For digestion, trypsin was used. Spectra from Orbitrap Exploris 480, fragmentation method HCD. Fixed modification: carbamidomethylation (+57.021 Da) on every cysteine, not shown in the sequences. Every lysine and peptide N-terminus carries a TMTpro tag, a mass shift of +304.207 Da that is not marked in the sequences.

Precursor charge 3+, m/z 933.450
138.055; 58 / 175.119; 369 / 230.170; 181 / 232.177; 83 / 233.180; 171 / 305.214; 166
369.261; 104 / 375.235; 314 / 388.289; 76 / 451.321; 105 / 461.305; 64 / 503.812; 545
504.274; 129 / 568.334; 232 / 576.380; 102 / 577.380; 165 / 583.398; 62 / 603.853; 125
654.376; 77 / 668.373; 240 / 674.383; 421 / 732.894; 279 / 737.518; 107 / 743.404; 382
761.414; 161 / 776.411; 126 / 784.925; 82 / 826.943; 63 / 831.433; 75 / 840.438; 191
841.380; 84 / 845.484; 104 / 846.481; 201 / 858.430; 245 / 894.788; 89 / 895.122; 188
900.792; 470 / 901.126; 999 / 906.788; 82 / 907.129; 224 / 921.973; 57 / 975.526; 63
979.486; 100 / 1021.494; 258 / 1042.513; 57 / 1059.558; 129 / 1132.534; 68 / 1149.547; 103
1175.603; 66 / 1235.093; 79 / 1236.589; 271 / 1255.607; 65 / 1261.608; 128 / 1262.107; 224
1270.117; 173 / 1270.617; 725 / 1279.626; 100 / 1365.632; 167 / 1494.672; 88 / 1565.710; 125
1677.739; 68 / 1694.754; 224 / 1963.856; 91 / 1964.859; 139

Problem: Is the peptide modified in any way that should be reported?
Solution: Yes, modified as follows: phosphorylation on S13.

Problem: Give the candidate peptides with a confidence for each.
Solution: KGPDEAEESQYDS[Phospho]GIESLR (firm)

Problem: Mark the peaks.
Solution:
ion	m/z
prec-98^3 iso1	901.126
b4^2	503.812
prec-98^3	900.792
y6	674.383
y7-98	743.404
y1	175.119
y3	375.235
b8^2	732.894
y11-98	1236.589
y9-98	1021.494
y8-98	858.430
b7^2	668.373
b5^2	568.334
y15-98	1694.754
b10^2	840.438
y12-98	1365.632
cleaved tag	305.214
y18-98 iso1	1964.859
y4	504.274
b9^2	776.411
b6^2	603.853
y14-98	1565.710
b1	737.518
b1^2	369.261
y10-98	1149.547
b12^2	979.486
y18-98	1963.856
y13-98	1494.672
y7	841.380
b10-18^2	831.433
b11^2	921.973
b14-98^2	1042.513

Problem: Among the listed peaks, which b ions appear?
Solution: b1, b4, b5, b6, b7, b8, b9, b10, b11 and b12.